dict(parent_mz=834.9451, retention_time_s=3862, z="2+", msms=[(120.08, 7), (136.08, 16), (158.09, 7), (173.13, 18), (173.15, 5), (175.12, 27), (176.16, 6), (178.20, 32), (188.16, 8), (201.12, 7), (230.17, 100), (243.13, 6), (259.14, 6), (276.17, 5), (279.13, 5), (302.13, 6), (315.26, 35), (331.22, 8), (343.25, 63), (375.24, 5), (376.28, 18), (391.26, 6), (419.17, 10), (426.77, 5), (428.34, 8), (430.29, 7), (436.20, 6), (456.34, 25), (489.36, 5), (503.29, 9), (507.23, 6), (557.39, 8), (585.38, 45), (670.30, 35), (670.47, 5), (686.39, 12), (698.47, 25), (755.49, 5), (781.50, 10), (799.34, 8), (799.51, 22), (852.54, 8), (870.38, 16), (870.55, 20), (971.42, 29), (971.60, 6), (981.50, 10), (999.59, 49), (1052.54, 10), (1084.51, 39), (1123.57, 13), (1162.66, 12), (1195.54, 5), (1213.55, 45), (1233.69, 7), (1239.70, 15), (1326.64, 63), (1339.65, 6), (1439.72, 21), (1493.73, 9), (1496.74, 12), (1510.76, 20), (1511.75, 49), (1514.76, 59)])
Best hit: [TMT6plex]-LIELTAEYAC[Carbamidomethyl]TR
Confidence: high, 99%
Modified residues: a TMT 6/10/11-plex tag on the N-terminus and carbamidomethylation on C10; Chemical formula: C70[13C]4H122N17[15N]O23S; Calculated monoisotopic mass: 1667.8755 Da; Protein match: Complex I assembly factor ACAD9, mitochondrial (Acad9, Q8JZN5); Order not shown by the fragments: none
Fragment matches:
tag ion: 230.17
b1: 343.25
y11: 1326.64
b7: 999.59
b3: 585.38
y10: 1213.55
y9: 1084.51
y5: 670.30
a1: 315.26
y8: 971.42
y1: 175.12
b2: 456.34
b4: 698.47
b5: 799.51
b6: 870.55
Imm-Y: 136.08
y7: 870.38
b8: 1162.66
b5-H2O: 781.50
y3-NH3: 419.17
a2: 428.34
b6-H2O: 852.54
y6: 799.34
a3: 557.39
y1-NH3: 158.09
b9: 1233.69
y4: 507.23
y2-NH3: 259.14
internal-IE: 243.13
y3: 436.20
a7: 971.60
internal-TAE: 302.13
a4: 670.47
y10-H2O: 1195.54
y2: 276.17

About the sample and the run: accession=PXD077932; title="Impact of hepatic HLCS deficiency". Organism of origin: Mus musculus. Experimental condition: run type: fraction series; material: liver; genotype: Hlcs floxed; time: 24 h fasted; tmt mix: eGFP-injected control and iCre-injected Hlcs liver knockout; fraction: 6. The proteins were cleaved with trypsin. For these measurements the instrument was Orbitrap Fusion Lumos and fragmentation was done by HCD.